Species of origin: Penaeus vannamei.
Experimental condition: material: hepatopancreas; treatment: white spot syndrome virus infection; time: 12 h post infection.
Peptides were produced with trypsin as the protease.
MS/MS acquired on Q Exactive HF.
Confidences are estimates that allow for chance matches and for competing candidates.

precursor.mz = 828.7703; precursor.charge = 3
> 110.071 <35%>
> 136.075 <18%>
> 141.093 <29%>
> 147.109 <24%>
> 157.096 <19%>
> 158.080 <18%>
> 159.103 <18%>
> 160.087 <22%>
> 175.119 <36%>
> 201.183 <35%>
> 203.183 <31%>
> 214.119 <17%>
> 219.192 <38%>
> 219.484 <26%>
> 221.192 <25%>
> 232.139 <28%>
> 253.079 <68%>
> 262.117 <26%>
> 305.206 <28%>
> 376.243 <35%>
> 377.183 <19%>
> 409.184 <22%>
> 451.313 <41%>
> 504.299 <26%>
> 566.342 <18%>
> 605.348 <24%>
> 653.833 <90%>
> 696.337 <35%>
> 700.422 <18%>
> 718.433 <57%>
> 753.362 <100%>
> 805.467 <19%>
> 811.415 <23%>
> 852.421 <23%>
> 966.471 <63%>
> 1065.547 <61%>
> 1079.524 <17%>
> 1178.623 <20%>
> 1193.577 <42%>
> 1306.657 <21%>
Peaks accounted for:
110.071,imm(H)
157.096,internal VG
175.119,y1
214.119,internal VN
232.139,y2
376.243,b1
377.183,y7^2
504.299,b2
605.348,b3
696.337,y6
700.422,b4-H2O
718.433,b4
753.362,y7
805.467,b5
852.421,y8
966.471,y9
1065.547,y10
1079.524,b8
1178.623,y11
1193.577,b9
1306.657,b10
Proposed sequence: [iTRAQ8plex]-AQTISC[Carbamidomethyl]GGNLLVNVGPTHEGR (confidence 0.99)
Chemical formula: C97[13C]7H174N33[15N]O34S; Monoisotopic mass: 2483.2858 Da; Precursor error: +1.3 ppm; Explained intensity: 54%; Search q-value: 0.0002; Measured neutral mass: 2483.289 Da; Cleavage: one end was not made by the enzyme